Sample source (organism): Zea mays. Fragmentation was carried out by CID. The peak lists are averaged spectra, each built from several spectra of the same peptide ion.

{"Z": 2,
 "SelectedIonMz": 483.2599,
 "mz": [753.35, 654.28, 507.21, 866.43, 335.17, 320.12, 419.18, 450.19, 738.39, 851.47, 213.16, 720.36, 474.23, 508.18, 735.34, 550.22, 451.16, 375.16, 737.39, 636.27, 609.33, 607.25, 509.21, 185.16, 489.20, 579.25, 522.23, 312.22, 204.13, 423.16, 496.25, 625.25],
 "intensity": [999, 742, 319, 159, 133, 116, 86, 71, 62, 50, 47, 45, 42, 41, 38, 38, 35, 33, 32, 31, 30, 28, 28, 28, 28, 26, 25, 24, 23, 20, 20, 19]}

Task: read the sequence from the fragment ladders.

The precursor sits at m/z 483.2599 with charge 2+, so the neutral mass is 964.505 Da.

y ladder from the C-terminus, baseline water + proton = 19.018:
y2 204.13: +185.11 = a gap (could be G + K, in either order)
y3 335.17: +131.04 = M
y4 450.19: +115.02 = D
y5 507.21: +57.02 = G
y6 654.28: +147.07 = F
y7 753.35: +99.07 = V
y8 866.43: +113.08 = L/I
MH+ minus the last y ion: 99.08 = V

b ladder as read from the N-terminus, with a proton (1.007) as the base:
b2 213.16: +212.15 = a gap (could be L/I + V, in either order)
b3 312.22: +99.06 = V

That gives VLVFGDM(185.11 Da); these steps do not settle the rest. L stands for leucine or isoleucine, which have the same mass.

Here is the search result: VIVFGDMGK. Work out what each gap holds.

GK accounts for the 185.11 gap (calc. 185.116).
The peptide's calculated mass is 964.505 Da.

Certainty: almost certain
Peak identities:
y2: 204.13
y3: 335.17
y4: 450.19
y5: 507.21
y6: 654.28
y7: 753.35
y8: 866.43
b2: 213.16
b3: 312.22
y5-H2O: 489.20
y6-H2O: 636.27
y7-H2O: 735.34
a2: 185.16
internal-FGD: 320.12
internal-VFGD: 419.18
internal-FGDM: 451.16